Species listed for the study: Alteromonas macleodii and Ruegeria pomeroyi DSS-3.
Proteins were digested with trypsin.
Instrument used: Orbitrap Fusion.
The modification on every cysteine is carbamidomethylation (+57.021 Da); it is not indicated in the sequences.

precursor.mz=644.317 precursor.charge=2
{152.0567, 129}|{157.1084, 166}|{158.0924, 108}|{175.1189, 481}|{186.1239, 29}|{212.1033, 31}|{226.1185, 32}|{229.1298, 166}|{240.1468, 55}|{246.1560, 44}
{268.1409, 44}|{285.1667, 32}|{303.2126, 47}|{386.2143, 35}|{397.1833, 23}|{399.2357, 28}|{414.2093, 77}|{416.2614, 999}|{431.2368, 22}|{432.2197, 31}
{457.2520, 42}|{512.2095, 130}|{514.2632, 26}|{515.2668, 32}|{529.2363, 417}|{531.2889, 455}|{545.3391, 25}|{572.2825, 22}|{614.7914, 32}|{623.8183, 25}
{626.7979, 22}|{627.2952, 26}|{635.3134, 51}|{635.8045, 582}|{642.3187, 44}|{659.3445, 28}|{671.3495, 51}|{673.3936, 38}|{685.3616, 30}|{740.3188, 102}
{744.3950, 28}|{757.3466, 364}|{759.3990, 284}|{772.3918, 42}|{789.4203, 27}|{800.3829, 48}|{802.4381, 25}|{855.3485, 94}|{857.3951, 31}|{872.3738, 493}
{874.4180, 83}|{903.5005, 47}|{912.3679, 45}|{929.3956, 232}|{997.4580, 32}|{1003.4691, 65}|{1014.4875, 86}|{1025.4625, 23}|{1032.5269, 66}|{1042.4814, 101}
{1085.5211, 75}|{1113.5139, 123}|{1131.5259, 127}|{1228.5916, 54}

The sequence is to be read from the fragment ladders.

Charge 2+ and m/z 644.317 put the neutral mass of the precursor at 1286.619 Da.

The y ions, taken from the C-terminus, build up from water plus a proton (19.018):
y1 175.1189: +156.1011 = R
y2 246.1560: +71.0371 = A
y4 416.2614: +170.1054 = a gap that fits A + V, or G + L/I (order open)
y5 531.2889: +115.0275 = D
y7 759.3990: +228.1101 = a gap that fits D + L/I, or E + V, or M + P (order open)
y8 874.4180: +115.0190 = D
y9 1003.4691: +129.0511 = E
y10 1131.5259: +128.0568 = Q
MH+ exceeds the last y ion by 156.10, corresponding to R

b series, read from the N-terminus, starting from a proton (1.007):
b2 285.1667: +284.1594 = a gap that fits Q + R (order open)
b3 414.2093: +129.0426 = E
b4 529.2363: +115.0270 = D
b5 642.3187: +113.0824 = L/I
b6 757.3466: +115.0279 = D
b7 872.3738: +115.0272 = D
b8 929.3956: +57.0218 = G
b9 1042.4814: +113.0858 = L/I
b10 1113.5139: +71.0325 = A
From: last b ion; to: whole peptide (MH+ - H2O); difference: 156.10 = R

RQEDLDDGIAR, calculated mass 1286.621 Da, is the peptide that was matched. These steps cannot tell L from I.

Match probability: 99%
Explained peaks: 175.1189 y1, 246.1560 y2, 416.2614 y4, 531.2889 y5, 759.3990 y7, 874.4180 y8, 1003.4691 y9, 1131.5259 y10, 285.1667 b2, 414.2093 b3, 529.2363 b4, 642.3187 b5, 757.3466 b6, 872.3738 b7, 929.3956 b8, 1042.4814 b9, 1113.5139 b10, 157.1084 y1-18, 158.0924 y1-17, 229.1298 y2-17, 399.2357 y4-17, 514.2632 y5-17, 857.3951 y8-17, 268.1409 b2-17, 397.1833 b3-17, 512.2095 b4-17, 740.3188 b6-17, 855.3485 b7-17, 912.3679 b8-17, 386.2143 a3, 1014.4875 a9, 1085.5211 a10, 635.3134 precursor-18(2+), 635.8045 precursor-17(2+)